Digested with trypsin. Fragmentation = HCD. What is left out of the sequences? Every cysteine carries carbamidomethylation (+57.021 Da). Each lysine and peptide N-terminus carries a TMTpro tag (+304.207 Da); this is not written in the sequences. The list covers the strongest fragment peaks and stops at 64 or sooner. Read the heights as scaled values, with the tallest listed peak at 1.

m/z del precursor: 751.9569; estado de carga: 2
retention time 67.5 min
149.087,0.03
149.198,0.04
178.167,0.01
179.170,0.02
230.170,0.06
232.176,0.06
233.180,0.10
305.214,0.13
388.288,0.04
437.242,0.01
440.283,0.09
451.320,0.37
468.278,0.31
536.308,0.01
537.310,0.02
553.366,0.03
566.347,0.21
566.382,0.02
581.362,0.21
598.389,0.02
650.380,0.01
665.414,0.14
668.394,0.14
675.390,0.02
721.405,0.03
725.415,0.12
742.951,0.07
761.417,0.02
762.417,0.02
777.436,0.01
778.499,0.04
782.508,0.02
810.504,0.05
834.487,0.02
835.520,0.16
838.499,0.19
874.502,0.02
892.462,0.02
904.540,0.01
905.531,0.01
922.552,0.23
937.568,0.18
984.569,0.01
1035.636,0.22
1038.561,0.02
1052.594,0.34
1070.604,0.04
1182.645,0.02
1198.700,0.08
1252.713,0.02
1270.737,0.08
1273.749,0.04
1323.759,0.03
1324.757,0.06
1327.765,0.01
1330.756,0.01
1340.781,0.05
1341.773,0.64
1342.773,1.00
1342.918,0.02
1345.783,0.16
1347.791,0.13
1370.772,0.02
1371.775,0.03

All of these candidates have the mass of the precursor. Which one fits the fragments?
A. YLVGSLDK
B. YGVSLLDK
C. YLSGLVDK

YLSGLVDK, candidate C. The b and y ion matches total 8 for A, 7 for B and 14 for C.

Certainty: near certain
Annotation:
y1 +K 451.320
y2 +D 566.347
y3 +V 665.414
y4 +L 778.499
y5 +G 835.520
y6 +S 922.552
y7 +L 1035.636
b1 +Y 468.278
b2 +L 581.362
b3 +S 668.394
b4 +G 725.415
b5 +L 838.499
b6 +V 937.568
b7 +D 1052.594
y6-H2O 904.540
y6-NH3 905.531
b3-H2O 650.380
a1 440.283
a2 553.366
a5 810.504
prec-H2O++ 742.951
whole tag 305.214